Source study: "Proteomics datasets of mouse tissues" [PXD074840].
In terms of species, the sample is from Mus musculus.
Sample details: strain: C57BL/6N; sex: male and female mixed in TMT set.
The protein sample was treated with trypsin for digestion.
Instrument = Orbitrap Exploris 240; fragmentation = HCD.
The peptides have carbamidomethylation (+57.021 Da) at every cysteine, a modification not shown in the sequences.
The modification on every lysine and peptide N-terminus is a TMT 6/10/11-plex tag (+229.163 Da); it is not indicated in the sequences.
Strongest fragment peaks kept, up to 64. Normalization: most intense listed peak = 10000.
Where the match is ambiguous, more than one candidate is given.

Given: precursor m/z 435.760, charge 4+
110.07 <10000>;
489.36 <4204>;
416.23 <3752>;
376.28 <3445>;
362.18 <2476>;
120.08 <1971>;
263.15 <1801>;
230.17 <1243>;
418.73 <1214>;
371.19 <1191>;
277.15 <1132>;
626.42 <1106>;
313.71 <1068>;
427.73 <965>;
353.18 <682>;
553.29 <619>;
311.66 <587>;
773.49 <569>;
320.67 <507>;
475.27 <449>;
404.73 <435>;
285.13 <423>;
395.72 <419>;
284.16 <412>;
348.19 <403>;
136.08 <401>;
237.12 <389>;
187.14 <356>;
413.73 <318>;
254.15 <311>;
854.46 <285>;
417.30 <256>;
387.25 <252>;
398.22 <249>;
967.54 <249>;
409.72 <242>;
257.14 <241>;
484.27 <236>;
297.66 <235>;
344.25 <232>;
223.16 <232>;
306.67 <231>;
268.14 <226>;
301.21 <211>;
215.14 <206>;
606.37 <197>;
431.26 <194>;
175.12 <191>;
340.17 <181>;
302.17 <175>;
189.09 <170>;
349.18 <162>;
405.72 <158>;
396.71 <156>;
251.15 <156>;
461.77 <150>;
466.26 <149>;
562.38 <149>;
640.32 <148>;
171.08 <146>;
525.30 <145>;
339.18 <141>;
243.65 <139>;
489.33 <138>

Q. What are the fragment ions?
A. {"y1 +K": 376.28, "y2 +L": 489.36, "y3 +H": 626.42, "y3(2+)": 313.71, "y4 +F": 773.49, "y4(2+)": 387.25, "b1 +A": 301.21, "b2 +D": 416.23, "b3 +H": 553.29, "b3(2+)": 277.15, "b4 +S": 640.32, "b4(2+)": 320.67, "b5(2+) +T": 371.19, "b6 +L": 854.46, "b6(2+)": 427.73, "b7 +L": 967.54, "b7(2+)": 484.27, "b3-H2O(2+)": 268.14, "b4-H2O(2+)": 311.66, "b5-H2O(2+)": 362.18, "b6-H2O(2+)": 418.73, "b7-H2O(2+)": 475.27, "a3": 525.30, "parent-H2O(4+)": 431.26, "int(ST-H2O)": 171.08, "int(TL-CO)": 187.14, "int(ST)": 189.09, "int(TL)": 215.14, "int(HL-CO)": 223.16, "int(HL)": 251.15, "int(FH-CO)": 257.14, "int(STL-H2O)": 284.16, "int(FH)": 285.13, "int(STL)": 302.17, "int(LFH)": 398.22, "immonium H": 110.07, "immonium F": 120.08, "tag ion": 230.17}

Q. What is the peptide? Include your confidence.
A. ADHSTLLFHLK - near certain

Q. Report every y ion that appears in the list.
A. y1, y2, y3 and y4.

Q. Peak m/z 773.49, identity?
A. You are looking at y4 at m/z 773.49, which corresponds to the last 4 residues (FHLK), charge 1+.

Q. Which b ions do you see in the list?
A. b1, b2, b3, b4, b5, b6 and b7.